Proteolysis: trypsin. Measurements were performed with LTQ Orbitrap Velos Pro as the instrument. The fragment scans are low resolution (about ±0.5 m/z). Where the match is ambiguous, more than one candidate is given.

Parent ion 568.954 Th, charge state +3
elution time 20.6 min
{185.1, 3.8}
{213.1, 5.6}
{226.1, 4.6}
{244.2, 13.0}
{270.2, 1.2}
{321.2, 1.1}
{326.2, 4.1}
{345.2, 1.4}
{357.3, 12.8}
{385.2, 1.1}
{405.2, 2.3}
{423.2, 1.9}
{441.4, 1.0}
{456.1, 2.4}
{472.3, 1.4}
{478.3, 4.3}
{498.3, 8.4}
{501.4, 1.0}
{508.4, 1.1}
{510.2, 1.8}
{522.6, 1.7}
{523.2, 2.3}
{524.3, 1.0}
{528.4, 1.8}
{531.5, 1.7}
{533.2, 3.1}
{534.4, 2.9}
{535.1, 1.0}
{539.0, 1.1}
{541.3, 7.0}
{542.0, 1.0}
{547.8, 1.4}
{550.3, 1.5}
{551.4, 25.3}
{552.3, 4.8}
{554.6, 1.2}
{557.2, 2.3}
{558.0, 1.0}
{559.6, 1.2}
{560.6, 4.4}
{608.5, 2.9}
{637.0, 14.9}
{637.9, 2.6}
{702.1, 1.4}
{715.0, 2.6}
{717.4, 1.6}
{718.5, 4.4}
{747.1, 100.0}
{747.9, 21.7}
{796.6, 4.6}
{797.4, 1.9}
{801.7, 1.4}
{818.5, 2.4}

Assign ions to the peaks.
637.0 y11++
718.5 y12++
747.1 y13++
498.3 y13+++
796.6 y14++
213.1 b2
185.1 a2

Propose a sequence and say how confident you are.
1. LVGYGISNM[+15.9949]QHGEKR	0.99

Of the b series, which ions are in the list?
b2.

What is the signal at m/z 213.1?
The peak at m/z 213.1 is b2: the first 2 residues (LV), charge 1+.